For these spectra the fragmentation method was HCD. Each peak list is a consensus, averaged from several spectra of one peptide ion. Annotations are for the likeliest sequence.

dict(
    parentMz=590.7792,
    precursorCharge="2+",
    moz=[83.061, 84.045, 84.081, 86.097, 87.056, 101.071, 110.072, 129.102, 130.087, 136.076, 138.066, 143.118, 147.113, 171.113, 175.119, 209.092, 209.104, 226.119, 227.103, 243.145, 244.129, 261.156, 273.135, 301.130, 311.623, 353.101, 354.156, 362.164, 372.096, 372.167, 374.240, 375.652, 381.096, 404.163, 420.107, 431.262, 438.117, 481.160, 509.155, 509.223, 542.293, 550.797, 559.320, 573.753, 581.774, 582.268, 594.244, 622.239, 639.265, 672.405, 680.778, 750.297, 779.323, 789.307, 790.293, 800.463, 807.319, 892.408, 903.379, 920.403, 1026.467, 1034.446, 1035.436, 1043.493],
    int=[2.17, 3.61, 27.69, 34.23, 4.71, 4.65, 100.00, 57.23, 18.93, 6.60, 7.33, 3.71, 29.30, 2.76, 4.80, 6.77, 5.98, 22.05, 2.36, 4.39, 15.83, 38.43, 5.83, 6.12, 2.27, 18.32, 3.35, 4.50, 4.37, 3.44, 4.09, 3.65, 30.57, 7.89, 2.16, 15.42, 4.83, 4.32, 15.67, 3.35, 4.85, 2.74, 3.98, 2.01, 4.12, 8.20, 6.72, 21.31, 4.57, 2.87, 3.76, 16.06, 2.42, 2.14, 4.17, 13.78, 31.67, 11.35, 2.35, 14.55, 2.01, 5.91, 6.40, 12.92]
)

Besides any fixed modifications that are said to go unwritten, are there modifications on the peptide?
Yes, record phosphorylation on Y2.

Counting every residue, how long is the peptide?
Residue count: 10.

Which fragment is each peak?
147.113 is y1; 261.156 is y2; 374.240 is y3; 431.262 is y4; 559.320 is y5; 672.405 is y6; 800.463 is y8; 1043.493 is y9; 381.096 is b2; 438.117 is b3; 509.155 is b4; 622.239 is b5; 311.623 is b5 2+; 750.297 is b6; 375.652 is b6 2+; 807.319 is b7; 404.163 is b7 2+; 920.403 is b8; 1034.446 is b9; 129.102 is y1-H2O; 130.087 is y1-NH3; 243.145 is y2-H2O; 244.129 is y2-NH3; 542.293 is y5-NH3; 1026.467 is y9-NH3; 420.107 is b3-H2O; 789.307 is b7-H2O; 790.293 is b7-NH3; 903.379 is b8-NH3; 353.101 is a2; 481.160 is a4; 594.244 is a5; 779.323 is a7; 892.408 is a8; 581.774 is precursor-H2O 2+; 582.268 is precursor-NH3 2+; 143.118 is int. GL-CO; 171.113 is int. GL; 372.096 is int. Y(ph)GA; 84.045 is Imm-Q-NH3; 84.081 is Imm-K-NH3; 86.097 is Imm-L/I; 87.056 is Imm-N; 101.071 is Imm-Q; 110.072 is Imm-H; 136.076 is Imm-Y; 1035.436 is b9 isotope

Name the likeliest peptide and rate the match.
HY(ph)GALQGLNK
Est. probability: 99%